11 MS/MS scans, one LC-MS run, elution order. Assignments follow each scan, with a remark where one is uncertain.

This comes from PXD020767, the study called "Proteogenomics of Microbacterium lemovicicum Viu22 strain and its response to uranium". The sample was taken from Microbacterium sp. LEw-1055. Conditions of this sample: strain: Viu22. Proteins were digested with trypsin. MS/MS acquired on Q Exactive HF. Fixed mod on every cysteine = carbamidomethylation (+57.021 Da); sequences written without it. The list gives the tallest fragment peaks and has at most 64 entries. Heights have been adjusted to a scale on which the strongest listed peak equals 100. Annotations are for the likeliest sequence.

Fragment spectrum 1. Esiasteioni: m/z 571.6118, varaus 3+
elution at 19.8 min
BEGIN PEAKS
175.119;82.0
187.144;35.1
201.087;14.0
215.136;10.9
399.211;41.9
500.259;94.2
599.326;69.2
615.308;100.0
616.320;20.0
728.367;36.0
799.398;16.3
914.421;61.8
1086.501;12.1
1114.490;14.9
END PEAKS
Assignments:
175.119 → y1
187.144 → a2
201.087 → int AE
215.136 → b2
399.211 → y3
500.259 → y4
599.326 → y5
615.308 → b5
728.367 → y6
799.398 → b7
914.421 → b8
1086.501 → a10
1114.490 → b10
Top candidate: TLREDPSDAEVTSHR
Confidence: confident
Other candidates: -
Chemical formula: C69H113N23O28
Precursor mass error: +0.6 ppm
Residues whose order the peaks leave open: T1-L2, R3-D5, P6-S7, S13-H14

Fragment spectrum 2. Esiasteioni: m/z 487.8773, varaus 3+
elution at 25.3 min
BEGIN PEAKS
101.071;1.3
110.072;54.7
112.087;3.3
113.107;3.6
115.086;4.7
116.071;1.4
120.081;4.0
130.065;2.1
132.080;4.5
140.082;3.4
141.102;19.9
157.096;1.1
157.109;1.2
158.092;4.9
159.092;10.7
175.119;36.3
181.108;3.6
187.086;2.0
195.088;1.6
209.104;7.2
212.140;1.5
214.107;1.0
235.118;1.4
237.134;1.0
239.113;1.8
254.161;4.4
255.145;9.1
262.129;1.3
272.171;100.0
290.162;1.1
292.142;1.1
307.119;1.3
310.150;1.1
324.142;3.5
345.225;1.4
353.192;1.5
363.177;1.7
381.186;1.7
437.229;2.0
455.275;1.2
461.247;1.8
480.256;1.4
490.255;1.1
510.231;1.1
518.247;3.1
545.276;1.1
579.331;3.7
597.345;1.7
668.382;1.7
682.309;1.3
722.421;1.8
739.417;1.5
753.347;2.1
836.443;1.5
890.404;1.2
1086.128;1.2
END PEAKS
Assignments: -
Top candidate: no reliable match
Several fragments fit a peptide of similar m/z: RLNAAAAAAAPHGLR/3 at m/z 487.28, with y1 175.119, y3 345.225, b4 455.275, b6 597.345, b7 668.382, b8 739.417

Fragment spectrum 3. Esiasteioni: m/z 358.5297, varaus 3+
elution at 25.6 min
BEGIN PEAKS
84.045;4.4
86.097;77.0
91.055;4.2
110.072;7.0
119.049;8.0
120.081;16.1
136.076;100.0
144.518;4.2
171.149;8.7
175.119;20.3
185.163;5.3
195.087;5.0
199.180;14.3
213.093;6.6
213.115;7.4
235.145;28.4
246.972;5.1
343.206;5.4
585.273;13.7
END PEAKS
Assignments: -
Top candidate: unassigned

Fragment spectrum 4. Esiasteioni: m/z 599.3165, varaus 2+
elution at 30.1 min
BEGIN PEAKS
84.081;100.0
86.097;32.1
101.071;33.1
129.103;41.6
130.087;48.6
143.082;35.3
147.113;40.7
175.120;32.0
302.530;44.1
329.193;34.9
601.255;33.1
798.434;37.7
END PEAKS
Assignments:
86.097 → Imm-L/I
143.082 → b2
175.120 → y1
329.193 → y3
798.434 → y8
Top candidate: AAAGEGPTTLPGR
Confidence: likely
Other candidates: -

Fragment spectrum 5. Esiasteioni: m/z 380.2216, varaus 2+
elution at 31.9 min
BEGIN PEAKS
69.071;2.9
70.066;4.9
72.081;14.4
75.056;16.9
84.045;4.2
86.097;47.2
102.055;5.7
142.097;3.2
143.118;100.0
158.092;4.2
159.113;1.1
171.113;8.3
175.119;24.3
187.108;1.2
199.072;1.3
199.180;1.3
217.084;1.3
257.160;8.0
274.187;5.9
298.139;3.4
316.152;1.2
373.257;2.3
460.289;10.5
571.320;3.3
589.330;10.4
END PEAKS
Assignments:
72.081 → Imm-V
84.045 → Imm-E-H2O
86.097 → Imm-L/I
102.055 → Imm-E
143.118 → a2
158.092 → y1-NH3
159.113 → int SV-CO
171.113 → b2
175.119 → y1
187.108 → int SV
199.072 → int ES-H2O
217.084 → int ES
257.160 → y2-NH3
274.187 → y2
298.139 → int ESV-H2O
316.152 → int ESV
373.257 → y3
460.289 → y4
571.320 → y5-H2O
589.330 → y5
Top candidate: GIESVVR
Confidence: probable
Other candidates: -
Chemical formula: C32H58N10O11
Precursor mass error: -0.0 ppm
Residues whose order the peaks leave open: G1-I2

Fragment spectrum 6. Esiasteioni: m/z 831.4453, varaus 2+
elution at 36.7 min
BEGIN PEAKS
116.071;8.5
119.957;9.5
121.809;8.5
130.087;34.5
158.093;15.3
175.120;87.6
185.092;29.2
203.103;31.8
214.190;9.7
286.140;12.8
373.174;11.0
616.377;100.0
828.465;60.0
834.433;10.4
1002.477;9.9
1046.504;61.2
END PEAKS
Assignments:
158.093 → y1-NH3
175.120 → y1
185.092 → b2-H2O
203.103 → b2
286.140 → b3-H2O
373.174 → b4-H2O
616.377 → y5
828.465 → y7
834.433 → b8
1046.504 → b10
Top candidate: TTTSSSIRPDVQTLR
Confidence: probable
Other candidates: -
Chemical formula: C68H120N22O26
Precursor mass error: +1.0 ppm
Residues whose order the peaks leave open: T3-R8, P9-D10, V11-L14

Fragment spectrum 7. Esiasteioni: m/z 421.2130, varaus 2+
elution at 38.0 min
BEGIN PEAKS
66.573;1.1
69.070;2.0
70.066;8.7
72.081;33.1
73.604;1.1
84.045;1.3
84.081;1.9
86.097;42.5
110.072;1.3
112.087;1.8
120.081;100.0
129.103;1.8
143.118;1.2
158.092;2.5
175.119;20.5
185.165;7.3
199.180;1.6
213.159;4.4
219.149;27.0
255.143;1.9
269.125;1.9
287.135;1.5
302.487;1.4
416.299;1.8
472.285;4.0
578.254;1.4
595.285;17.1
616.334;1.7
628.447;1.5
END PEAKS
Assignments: -
Top candidate: no confident match

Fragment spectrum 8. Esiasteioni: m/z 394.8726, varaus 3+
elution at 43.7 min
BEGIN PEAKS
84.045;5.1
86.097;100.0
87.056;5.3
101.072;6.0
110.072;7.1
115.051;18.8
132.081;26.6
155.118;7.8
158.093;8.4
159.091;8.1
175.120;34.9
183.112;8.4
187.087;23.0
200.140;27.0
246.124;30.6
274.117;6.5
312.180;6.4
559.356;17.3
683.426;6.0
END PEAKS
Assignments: -
Top candidate: none found

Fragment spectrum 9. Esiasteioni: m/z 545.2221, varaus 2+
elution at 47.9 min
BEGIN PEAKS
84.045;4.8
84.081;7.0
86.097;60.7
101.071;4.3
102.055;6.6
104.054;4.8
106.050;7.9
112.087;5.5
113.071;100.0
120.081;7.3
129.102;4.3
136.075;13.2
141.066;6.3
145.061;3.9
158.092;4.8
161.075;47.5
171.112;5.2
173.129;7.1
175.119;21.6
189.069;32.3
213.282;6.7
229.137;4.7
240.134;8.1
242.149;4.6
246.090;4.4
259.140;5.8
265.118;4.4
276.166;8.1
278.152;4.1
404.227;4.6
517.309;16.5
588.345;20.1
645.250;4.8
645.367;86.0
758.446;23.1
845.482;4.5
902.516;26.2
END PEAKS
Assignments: -
Top candidate: unidentified
Several fragments fit a peptide of similar m/z: GMGSLGALQTR/2 at m/z 545.79, with y1 175.119, b2 189.069, b3 246.090, y2 276.166, y3 404.227, y4 517.309, y5 588.345, y6 645.367, y8 845.482

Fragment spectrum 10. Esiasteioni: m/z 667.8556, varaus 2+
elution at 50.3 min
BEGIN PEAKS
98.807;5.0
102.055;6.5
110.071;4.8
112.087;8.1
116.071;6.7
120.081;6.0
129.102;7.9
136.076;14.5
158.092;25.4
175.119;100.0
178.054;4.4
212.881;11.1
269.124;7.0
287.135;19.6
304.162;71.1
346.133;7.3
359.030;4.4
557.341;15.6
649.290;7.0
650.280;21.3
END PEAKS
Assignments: -
Top candidate: no peptide assigned

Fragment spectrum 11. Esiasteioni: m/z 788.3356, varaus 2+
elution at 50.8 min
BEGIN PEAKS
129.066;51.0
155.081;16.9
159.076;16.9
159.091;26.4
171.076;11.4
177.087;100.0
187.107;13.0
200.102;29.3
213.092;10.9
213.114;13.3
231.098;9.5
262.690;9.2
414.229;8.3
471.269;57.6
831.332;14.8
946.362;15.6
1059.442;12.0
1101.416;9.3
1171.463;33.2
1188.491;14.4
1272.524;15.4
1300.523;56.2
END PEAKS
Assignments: -
Top candidate: none found